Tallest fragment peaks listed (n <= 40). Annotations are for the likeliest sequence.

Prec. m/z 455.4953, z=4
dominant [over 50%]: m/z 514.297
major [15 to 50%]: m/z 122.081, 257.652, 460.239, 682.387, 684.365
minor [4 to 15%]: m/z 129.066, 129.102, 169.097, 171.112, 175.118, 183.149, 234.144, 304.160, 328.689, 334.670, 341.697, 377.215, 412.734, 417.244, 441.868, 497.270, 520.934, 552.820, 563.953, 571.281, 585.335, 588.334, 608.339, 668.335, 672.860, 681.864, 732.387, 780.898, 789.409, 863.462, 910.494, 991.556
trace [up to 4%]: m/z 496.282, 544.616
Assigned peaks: 234.144 = y2 | 460.239 = y4 | 588.334 = y5 | 863.462 = y7 | 991.556 = y8 | 496.282 = y8++ | 552.820 = y9++ | 681.864 = y11++ | 732.387 = y12++ | 789.409 = y13++ | 171.112 = b2 | 129.102 = y1-H2O | 608.339 = y10-H2O++ | 672.860 = y11-H2O++ | 780.898 = y13-NH3++
First choice: LGANTEEIKFQKPESK - 0.99
Modifications: none | Chemical formula: C80H131N21O27 | Monoisotopic mass: 1817.9523 Da | Bonds covered: 10 of 15 | Protein: S1 RNA binding domain-containing protein (SS50377_10448, V6LYB8) | Protein positions: 168-183 | Organism: Spironucleus salmonicida | Observed mass: 1817.952 Da

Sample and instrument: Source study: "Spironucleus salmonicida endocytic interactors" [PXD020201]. The sample was sourced from Spironucleus salmonicida. Enzyme: trypsin. Instrument = Orbitrap Fusion Lumos.